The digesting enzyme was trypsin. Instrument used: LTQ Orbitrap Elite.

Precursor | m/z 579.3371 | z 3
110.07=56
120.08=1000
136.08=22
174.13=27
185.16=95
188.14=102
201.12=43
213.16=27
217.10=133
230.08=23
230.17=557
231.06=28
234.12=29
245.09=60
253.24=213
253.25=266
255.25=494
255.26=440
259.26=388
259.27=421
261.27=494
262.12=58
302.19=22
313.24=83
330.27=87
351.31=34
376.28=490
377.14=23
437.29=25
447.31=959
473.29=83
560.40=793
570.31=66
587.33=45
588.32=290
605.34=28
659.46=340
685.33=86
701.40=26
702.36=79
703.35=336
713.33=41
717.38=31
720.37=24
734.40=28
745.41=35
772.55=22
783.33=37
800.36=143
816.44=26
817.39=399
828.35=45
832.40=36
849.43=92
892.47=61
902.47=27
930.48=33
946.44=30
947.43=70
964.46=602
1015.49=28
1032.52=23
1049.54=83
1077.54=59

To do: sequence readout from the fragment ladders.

The neutral mass is 1734.989 Da for the 3+ precursor at m/z 579.3371.

Beginning at water plus a proton (19.018), read the y ions from the C-terminus:
y1 376.28: +357.26 = K(+229.16)
y2 447.31: +71.03 = A
y3 560.40: +113.09 = L/I
y4 659.46: +99.06 = V
y5 772.55: +113.09 = L/I
Between the last y ion and the whole peptide (MH+): 963.45 = a stretch of undetermined residues

Start at 1.007 (a proton) and follow the b series from the N-terminus:
b2 262.12: +261.11 = a mass that would fit F + N
b3 377.14: +115.02 = D
b4 734.40: +357.26 = K(+229.16)
b5 849.43: +115.03 = D
b6 964.46: +115.03 = D
b7 1077.54: +113.08 = L/I

So far the sequence reads [261.11 Da]DK[+229.1629]DDLVLAK[+229.1629], with masses in place of the unread parts. L stands for leucine or isoleucine, which have the same mass.

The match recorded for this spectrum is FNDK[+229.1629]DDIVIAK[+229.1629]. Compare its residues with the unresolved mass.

FN weighs 261.111, for the gap of 261.11.
Whole peptide: calculated 1734.992 Da, measured 1734.989.

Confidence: 0.99
Peak annotations: 120.08 imm(F); 447.31 y2; 560.40 y3; 964.46 b6; 230.17 intact tag; 376.28 y1; 659.46 y4; 703.35 int. DK[+229.1629]DD; 588.32 int. DK[+229.1629]D; 185.16 int. IV-CO; 849.43 b5; 1049.54 a7; 473.29 int. DK[+229.1629]; 702.36 int. NDK[+229.1629]D; 947.43 b6-NH3; 245.09 b2-NH3; 1077.54 b7; 262.12 b2; 587.33 int. NDK[+229.1629]; 832.40 b5-NH3; 717.38 b4-NH3; 946.44 b6-H2O; 234.12 a2; 734.40 b4; 231.06 int. DD; 213.16 int. IV; 701.40 int. K[+229.1629]DDI; 377.14 b3; 230.08 int. ND; 772.55 y5